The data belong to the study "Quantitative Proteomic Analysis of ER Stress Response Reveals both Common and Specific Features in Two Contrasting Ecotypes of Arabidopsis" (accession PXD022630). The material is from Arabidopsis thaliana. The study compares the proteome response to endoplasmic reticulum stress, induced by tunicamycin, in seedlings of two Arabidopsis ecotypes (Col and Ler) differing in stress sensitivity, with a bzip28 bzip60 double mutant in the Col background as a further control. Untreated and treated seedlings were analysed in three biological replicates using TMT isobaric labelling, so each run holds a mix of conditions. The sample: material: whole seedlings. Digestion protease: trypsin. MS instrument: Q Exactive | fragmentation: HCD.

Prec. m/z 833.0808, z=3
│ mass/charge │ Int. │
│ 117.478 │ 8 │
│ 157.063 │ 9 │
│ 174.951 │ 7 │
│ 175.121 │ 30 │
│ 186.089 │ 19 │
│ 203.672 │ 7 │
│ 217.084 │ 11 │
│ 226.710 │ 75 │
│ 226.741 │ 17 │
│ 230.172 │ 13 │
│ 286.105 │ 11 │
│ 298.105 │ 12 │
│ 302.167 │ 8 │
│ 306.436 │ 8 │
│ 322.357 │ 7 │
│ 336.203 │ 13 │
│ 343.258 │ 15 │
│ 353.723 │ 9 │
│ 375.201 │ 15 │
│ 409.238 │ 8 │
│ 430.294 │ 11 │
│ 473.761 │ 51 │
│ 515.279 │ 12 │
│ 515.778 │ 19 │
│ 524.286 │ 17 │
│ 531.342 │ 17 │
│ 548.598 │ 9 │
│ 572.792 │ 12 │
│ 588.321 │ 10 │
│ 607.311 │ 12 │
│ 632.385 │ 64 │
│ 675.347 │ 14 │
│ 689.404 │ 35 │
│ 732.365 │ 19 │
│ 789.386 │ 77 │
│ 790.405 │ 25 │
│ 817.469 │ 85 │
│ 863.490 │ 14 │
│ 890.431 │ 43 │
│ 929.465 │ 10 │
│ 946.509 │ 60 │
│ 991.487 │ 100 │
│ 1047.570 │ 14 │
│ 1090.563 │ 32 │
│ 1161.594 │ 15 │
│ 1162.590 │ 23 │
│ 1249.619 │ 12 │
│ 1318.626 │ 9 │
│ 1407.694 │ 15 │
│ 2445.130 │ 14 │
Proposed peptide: (+229.16)-ISTTGQETDSSAVTTGGSNVAER (strong)
Mods: a TMT 6/10/11-plex tag on the N-terminus
Calculated mass: 2496.2143 Da
Precursor error: +2.5 ppm
Share of listed intensity explained: 67%
Residues whose order the peaks leave open: N19-V20, A21-E22
Fragment ions:
mz,ion
175.121,y1
186.089,int(GQ)
217.084,int(TD)
230.172,intact tag
343.258,b1
375.201,y3
430.294,b2
531.342,b3
572.792,y12-17(2+)
588.321,y5
632.385,b4
675.347,y6
689.404,b5
732.365,y7
789.386,y8
817.469,b6
890.431,y9
946.509,b7
991.487,y10
1047.570,b8
1090.563,y11
1161.594,y12
1162.590,b9
1249.619,b10
1318.626,b11-18
1407.694,b12